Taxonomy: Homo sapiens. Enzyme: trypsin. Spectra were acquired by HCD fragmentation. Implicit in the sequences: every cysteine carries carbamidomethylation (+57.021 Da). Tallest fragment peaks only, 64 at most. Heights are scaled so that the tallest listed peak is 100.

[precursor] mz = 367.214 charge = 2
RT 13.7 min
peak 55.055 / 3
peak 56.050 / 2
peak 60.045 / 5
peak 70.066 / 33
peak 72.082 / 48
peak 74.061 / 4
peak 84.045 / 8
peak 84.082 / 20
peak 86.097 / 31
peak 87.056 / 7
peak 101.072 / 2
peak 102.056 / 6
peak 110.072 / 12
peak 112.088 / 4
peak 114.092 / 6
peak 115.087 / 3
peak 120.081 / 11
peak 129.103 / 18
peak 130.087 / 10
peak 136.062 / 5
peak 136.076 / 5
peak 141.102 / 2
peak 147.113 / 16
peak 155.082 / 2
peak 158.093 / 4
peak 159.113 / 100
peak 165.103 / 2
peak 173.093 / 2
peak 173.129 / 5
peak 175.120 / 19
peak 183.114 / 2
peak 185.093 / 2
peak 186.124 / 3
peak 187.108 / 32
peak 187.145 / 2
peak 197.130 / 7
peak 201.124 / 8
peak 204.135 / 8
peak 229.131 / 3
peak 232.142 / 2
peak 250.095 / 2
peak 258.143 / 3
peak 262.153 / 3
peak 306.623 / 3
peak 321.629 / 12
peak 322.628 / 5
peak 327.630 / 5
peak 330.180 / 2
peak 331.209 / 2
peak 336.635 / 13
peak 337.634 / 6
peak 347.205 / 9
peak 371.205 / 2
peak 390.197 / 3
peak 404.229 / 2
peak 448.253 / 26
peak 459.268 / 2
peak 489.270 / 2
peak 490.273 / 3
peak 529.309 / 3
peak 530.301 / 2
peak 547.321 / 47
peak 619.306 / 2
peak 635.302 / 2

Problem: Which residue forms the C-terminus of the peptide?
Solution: Arginine (R)

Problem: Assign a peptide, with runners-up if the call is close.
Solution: SVVTTAR
Conf.: fairly confident
Alternative assignments: none close

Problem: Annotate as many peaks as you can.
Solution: 60.045 (a1), 72.082 (immonium V), 74.061 (immonium T), 112.088 (immonium R-NH3), 155.082 (internal TA-H2O), 158.093 (y1-NH3), 159.113 (a2), 173.093 (internal TA), 173.129 (internal VT-CO), 175.120 (y1), 183.114 (internal VT-H2O), 187.108 (b2), 201.124 (internal VT), 229.131 (y2-NH3), 330.180 (y3-NH3), 347.205 (y3), 448.253 (y4), 529.309 (y5-H2O), 547.321 (y5)